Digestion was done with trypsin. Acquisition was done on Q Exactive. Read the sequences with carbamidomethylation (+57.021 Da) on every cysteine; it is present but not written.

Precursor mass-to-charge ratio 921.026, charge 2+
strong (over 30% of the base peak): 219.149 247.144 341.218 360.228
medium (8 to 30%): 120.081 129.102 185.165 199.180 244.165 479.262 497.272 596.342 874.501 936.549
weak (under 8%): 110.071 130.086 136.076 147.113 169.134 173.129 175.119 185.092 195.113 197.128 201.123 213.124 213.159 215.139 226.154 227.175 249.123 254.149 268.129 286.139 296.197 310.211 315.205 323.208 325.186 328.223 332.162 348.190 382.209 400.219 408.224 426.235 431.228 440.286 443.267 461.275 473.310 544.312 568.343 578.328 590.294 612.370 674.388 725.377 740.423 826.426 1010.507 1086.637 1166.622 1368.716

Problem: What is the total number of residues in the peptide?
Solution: Residues: 18.

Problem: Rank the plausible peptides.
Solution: FVIITTTEPVGATAVPPK
Confidence: high, 99%

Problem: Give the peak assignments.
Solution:
120.081	F immonium
129.102	y1-H2O+
130.086	y1-NH3+
147.113	y1+
169.134	int. PV-CO
185.165	int. VI-CO
195.113	int. PP
197.128	int. PV
199.180	int. II-CO
213.159	int. VI
215.139	int. IT
219.149	a2+
226.154	y2-H2O+
227.175	int. II
244.165	y2+
247.144	b2+
254.149	int. PVG
310.211	int. IIT-H2O
323.208	y3-H2O+
325.186	int. PVGA
328.223	int. IIT
341.218	y3+
360.228	b3+
426.235	int. PVGAT
440.286	y4+
473.310	b4+
497.272	int. PVGATA
612.370	y6+
740.423	y8+
936.549	y10+

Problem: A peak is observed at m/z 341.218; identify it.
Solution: The ion y3+ gives the peak at m/z 341.218; it corresponds to the last 3 residues (PPK), charge 1+.